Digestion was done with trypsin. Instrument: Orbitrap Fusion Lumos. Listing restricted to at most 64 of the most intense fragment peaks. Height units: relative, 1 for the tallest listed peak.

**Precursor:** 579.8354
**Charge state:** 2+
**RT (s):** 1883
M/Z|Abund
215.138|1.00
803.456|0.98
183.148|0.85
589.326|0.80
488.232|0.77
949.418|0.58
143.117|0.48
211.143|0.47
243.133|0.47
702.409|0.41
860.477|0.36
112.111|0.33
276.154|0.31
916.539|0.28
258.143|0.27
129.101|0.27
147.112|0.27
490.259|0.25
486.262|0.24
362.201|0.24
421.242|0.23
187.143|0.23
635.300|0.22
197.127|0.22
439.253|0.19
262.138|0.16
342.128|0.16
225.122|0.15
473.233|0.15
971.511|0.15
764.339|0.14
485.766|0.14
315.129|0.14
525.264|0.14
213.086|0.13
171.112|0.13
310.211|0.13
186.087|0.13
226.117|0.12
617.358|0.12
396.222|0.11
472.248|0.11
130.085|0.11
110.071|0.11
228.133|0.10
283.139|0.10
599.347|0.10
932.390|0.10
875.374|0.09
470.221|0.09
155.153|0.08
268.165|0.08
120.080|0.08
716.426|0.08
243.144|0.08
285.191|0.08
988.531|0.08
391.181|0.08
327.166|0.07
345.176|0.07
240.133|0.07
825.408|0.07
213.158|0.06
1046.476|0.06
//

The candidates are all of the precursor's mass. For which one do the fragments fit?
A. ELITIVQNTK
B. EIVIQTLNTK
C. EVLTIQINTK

Pick A, ELITIVQNTK.

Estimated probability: 99%
Peak identities:
| m/z | ion |
|---|---|
| 129.101 | y1-H2O |
| 130.085 | y1-NH3 |
| 147.112 | y1 |
| 215.138 | a2 |
| 225.122 | b2-H2O |
| 243.133 | b2 |
| 345.176 | y3-NH3 |
| 362.201 | y3 |
| 439.253 | b4-H2O |
| 472.248 | y4-H2O |
| 473.233 | y4-NH3 |
| 490.259 | y4 |
| 589.326 | y5 |
| 702.409 | y6 |
| 803.456 | y7 |
| 916.539 | y8 |